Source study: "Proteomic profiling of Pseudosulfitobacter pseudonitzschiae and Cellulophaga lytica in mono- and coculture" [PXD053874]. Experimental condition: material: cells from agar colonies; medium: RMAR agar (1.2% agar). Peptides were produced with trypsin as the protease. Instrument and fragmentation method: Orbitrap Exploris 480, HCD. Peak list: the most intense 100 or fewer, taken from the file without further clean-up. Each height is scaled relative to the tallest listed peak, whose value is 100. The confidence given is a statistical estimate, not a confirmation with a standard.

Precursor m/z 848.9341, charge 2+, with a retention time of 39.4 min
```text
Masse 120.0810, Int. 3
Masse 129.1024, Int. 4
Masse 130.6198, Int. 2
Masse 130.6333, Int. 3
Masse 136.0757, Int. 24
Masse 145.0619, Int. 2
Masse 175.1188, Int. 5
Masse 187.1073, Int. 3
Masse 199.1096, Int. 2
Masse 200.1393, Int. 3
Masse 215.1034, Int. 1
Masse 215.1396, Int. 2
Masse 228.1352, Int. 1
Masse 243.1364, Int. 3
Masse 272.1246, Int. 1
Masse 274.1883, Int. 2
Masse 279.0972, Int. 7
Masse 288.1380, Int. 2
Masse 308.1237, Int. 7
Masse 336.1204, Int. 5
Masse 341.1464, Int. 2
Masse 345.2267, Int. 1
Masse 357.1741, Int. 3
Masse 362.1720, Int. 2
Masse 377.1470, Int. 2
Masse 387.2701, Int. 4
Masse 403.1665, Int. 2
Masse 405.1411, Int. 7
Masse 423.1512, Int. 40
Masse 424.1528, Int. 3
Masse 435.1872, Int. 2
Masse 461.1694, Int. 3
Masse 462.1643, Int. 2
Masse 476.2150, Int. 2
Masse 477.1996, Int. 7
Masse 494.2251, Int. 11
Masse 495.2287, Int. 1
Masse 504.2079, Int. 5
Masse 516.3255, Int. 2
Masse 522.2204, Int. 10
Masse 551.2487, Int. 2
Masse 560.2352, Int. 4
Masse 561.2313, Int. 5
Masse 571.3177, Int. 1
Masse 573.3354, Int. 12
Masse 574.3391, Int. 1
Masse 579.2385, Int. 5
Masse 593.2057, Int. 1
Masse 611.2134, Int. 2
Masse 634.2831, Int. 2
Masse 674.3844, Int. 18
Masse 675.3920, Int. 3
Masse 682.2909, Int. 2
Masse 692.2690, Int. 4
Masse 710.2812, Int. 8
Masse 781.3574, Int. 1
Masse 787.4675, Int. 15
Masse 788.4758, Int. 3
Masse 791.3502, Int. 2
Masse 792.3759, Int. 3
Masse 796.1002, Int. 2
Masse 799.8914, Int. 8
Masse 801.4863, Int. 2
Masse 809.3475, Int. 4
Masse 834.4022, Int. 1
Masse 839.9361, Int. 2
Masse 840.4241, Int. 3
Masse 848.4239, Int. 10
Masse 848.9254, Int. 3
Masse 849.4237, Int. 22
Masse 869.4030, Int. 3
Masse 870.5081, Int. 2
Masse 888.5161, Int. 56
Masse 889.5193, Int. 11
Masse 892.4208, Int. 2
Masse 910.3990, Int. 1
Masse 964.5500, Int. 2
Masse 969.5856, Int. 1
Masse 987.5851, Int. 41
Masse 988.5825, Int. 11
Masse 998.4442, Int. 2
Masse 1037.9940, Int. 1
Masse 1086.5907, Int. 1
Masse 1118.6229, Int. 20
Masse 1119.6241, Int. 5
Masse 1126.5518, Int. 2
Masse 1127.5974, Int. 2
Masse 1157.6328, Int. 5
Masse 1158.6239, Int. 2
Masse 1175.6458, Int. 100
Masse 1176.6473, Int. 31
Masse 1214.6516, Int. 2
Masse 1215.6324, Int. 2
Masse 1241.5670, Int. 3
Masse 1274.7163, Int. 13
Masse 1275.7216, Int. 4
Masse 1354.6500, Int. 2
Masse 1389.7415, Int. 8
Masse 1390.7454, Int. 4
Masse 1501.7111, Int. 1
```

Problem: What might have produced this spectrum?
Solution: SGYDVGMVTLTGELVR, 0.99

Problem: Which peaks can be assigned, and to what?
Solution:
| m/z | ion |
|---|---|
| 175.1188 | y1 |
| 274.1883 | y2 |
| 387.2701 | y3 |
| 573.3354 | y5 |
| 674.3844 | y6 |
| 787.4675 | y7 |
| 888.5161 | y8 |
| 987.5851 | y9 |
| 1118.6229 | y10 |
| 1175.6458 | y11 |
| 1274.7163 | y12 |
| 1389.7415 | y13 |
| 145.0619 | b2 |
| 308.1237 | b3 |
| 423.1512 | b4 |
| 522.2204 | b5 |
| 579.2385 | b6 |
| 710.2812 | b7 |
| 809.3475 | b8 |
| 910.3990 | b9 |
| 870.5081 | y8-H2O |
| 1157.6328 | y11-H2O |
| 405.1411 | b4-H2O |
| 504.2079 | b5-H2O |
| 561.2313 | b6-H2O |
| 692.2690 | b7-H2O |
| 494.2251 | a5 |
| 551.2487 | a6 |
| 682.2909 | a7 |
| 781.3574 | a8 |
| 840.4241 | precursor-NH3++ |
| 187.1073 | int DV-CO |
| 215.1034 | int DV |
| 215.1396 | int TL |
| 243.1364 | int EL |
| 272.1246 | int DVG |
| 279.0972 | int YD |
| 288.1380 | int VGM |
| 336.1204 | int GYD |
| 403.1665 | int DVGM |
| 435.1872 | int GYDV |
| 136.0757 | Imm-Y |
| 424.1528 | b4 13C |
| 495.2287 | a5 13C |
| 574.3391 | y5 13C |
| 675.3920 | y6 13C |
| 788.4758 | y7 13C |
| 889.5193 | y8 13C |
| 988.5825 | y9 13C |
| 1119.6241 | y10 13C |
| 1176.6473 | y11 13C |
| 1275.7216 | y12 13C |
| 1390.7454 | y13 13C |

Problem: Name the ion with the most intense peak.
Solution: m/z 1175.6458 is due to y11, that is, the last 11 residues (GMVTLTGELVR), charge 1+.